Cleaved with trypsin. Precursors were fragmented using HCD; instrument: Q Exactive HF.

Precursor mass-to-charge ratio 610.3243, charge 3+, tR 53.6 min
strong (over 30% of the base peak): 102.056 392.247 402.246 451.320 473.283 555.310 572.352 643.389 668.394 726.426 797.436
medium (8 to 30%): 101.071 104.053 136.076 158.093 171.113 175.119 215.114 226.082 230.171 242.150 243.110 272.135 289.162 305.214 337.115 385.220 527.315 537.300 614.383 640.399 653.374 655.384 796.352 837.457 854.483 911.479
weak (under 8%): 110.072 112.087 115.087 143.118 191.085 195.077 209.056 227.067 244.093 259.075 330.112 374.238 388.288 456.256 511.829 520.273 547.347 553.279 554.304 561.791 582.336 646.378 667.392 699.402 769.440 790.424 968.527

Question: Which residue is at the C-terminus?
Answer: R = arginine.

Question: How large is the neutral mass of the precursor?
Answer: 1827.951 Da. Working: subtract the proton mass 1.00728 from the m/z, then multiply by 3.

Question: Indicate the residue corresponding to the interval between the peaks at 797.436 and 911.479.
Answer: The residue mass of asparagine (N) is 114.043, which matches the gap of 114.043.

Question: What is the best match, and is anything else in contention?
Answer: [TMTpro]-SYLENQM[Oxidation]AVALGGR, 0.99

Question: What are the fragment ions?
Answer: b2 = 555.310 | y5 = 473.283 | b3 = 668.394 | y7 = 643.389 | b4 = 797.436 | y6 = 572.352 | y8-CH4SO = 726.426 | b1 = 392.247 | imm. E = 102.056 | y4 = 402.246 | y3 = 289.162 | int(EN-H2O) = 226.082 | imm. Y = 136.076 | y1 = 175.119 | y3-NH3 = 272.135 | y1-NH3 = 158.093 | a2 = 527.315 | a3 = 640.399 | b5 = 911.479 | b2-H2O = 537.300 | whole tag = 305.214 | imm. Q = 101.071 | int(NQ) = 243.110 | int(AVA) = 242.150 | y4-NH3 = 385.220 | int(AV) = 171.113 | y9-CH4SO = 854.483 | y2-NH3 = 215.114 | imm. M = 104.053 | y8 = 790.424 | imm. R-NH3 = 112.087 | a4 = 769.440 | int(EN) = 244.093 | y5-NH3 = 456.256 | int(AV-CO) = 143.118 | y10-CH4SO = 968.527

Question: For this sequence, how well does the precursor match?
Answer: Error +2.0 ppm vs. calculated m/z 610.3231.

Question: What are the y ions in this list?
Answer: y1, y3, y4, y5, y6, y7 and y8.